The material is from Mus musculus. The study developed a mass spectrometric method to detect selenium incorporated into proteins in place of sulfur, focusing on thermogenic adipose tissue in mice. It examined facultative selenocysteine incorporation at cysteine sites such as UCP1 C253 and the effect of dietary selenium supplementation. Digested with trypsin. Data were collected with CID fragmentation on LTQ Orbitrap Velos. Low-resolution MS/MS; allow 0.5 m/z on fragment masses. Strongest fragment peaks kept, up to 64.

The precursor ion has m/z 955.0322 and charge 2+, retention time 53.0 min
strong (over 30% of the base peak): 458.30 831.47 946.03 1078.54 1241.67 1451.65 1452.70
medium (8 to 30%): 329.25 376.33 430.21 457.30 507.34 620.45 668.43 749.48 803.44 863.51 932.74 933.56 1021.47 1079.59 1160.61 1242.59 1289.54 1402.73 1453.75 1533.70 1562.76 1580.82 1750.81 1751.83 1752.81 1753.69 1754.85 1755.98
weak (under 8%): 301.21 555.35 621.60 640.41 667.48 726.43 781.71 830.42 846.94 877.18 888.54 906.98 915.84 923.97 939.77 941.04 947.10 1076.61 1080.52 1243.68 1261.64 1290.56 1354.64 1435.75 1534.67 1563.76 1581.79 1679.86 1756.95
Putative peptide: (tmt)-VQ(deam)PIYGGTNEIMK(tmt)
How sure: fairly confident, 95%
Also possible: nothing close
Formula: C80[13C]8H143N17[15N]2O25S; Monoisotopic mass: 1908.0432 Da; Mass error: +3.5 ppm; Intensity explained: 74%; Protein: Long-chain specific acyl-CoA dehydrogenase, mitochondrial (Acadl, P51174); Organism: Mus musculus; Precursor neutral mass: 1908.050 Da
Fragment ions: {"y11": 1451.65, "y11 isotope": 1452.70, "b2": 458.30, "y9": 1241.67, "y8": 1078.54, "b5": 831.47, "prec-H2O++": 946.03, "b10": 1289.54, "y12": 1580.82, "b4": 668.43, "y2": 507.34, "y8 isotope": 1079.59, "y3": 620.45, "b11": 1402.73, "y1": 376.33, "y7": 1021.47, "y9 isotope": 1242.59, "b12": 1533.70, "y4": 749.48, "b1": 329.25, "y12-H2O": 1562.76, "a2": 430.21, "a5": 803.44, "b9": 1160.61, "y5": 863.51, "y12 isotope": 1581.79, "b10 isotope": 1290.56, "b6": 888.54, "a1": 301.21, "y10": 1354.64, "y3 isotope": 621.60, "b12 isotope": 1534.67, "y11++": 726.43, "a4": 640.41, "b3": 555.35, "a10": 1261.64}